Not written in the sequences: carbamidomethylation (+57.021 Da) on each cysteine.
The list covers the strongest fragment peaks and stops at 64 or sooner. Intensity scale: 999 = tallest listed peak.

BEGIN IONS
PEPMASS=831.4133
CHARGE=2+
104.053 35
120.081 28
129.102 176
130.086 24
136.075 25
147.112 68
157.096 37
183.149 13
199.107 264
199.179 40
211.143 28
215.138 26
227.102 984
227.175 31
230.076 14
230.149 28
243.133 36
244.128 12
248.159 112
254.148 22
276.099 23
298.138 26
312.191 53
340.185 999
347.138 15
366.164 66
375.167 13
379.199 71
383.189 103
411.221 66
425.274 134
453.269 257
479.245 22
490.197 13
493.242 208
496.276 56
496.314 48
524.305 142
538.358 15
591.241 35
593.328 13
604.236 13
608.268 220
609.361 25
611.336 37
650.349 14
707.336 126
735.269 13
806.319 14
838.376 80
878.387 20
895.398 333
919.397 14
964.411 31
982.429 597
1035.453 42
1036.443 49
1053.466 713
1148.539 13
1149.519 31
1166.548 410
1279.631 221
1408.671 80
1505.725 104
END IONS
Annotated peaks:
internal PEL 340.19
internal PE 227.10
y10 1053.47
y9 982.43
y11 1166.55
y8 895.40
internal PE-CO 199.11
internal PELL 453.27
y12 1279.63
y5 608.27
y4 493.24
a1 129.10
internal PELLA 524.31
y6 707.34
y2 248.16
y14 1505.73
b3 383.19
y13 1408.67
y7 838.38
y3 379.20
y1 147.11
b4 496.28
y10-NH3 1036.44
y10-H2O 1035.45
internal LL-CO 199.18
internal PELLAS 611.34
b1 157.10
internal EL 243.13
y5-NH3 591.24
imm. M 104.05
y9-H2O 964.41
y11-NH3 1149.52
internal LL 227.18
y2-H2O 230.15
internal EL-CO 215.14
b5 609.36
y1-NH3 130.09
internal SGM 276.10
b2 254.15
internal NMT 347.14
internal DN 230.08
y11-H2O 1148.54
internal SGMV 375.17
Putative peptide: (+43.01)-IPELLASGMVDNMTK
Match confidence: moderate
Neutral mass: 1660.812 Da

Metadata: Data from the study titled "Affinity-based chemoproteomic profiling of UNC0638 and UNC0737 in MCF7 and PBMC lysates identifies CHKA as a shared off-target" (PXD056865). Source species: Homo sapiens. Affinity-based chemoproteomics was used to find protein targets of the G9a/GLP inhibitor UNC0638 and its inactive control UNC0737. A biotinylated UNC0638 analogue on streptavidin beads enriched binders from MCF7 or PBMC lysates pre-incubated with DMSO, UNC0638 or UNC0737 as competitors. The sample: strain: peripheral blood mononuclear cells; material: whole cell lysate; extract: affinity pull-down on immobilised UNC0965 (biotinylated UNC0638). The proteins had been digested by trypsin. Run on Q Exactive. Multiply charged fragments may be listed at their singly charged m/z, since the data were charge-deconvoluted.